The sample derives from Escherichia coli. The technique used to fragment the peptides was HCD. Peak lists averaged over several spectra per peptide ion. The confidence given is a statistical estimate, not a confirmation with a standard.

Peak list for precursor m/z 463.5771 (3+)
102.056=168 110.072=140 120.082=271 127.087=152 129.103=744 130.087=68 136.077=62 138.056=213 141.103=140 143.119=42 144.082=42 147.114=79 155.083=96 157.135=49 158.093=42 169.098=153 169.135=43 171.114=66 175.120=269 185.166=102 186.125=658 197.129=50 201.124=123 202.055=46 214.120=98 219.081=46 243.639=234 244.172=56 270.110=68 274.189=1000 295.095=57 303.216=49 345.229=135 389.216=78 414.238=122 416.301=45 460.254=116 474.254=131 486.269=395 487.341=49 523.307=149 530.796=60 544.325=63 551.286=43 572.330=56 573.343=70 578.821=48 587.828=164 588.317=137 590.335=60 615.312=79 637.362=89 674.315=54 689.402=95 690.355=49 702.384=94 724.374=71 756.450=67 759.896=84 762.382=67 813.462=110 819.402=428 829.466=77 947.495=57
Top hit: NVDLKGFEPDVR (0.99)
Mods: none; Chemical formula: C61H97N17O20; Monoisotopic mass: 1387.7096 Da; Intensity explained: 47%; Organism: Escherichia coli; Order not fixed by the main ion series: N1-V2
Annotation: 175.120 = y1 +R | 274.189 = y2 +V | 389.216 = y3 +D | 486.269 = y4 +P | 243.639 = y4^2 | 615.312 = y5 +E | 762.382 = y6 +F | 819.402 = y7 +G | 947.495 = y8 +K | 474.254 = y8^2 | 530.796 = y9^2 +L | 214.120 = b2 +NV | 158.093 = y1-17 | 186.125 = a2 | 414.238 = int DLKG | 102.056 = imm(E) | 120.082 = imm(F)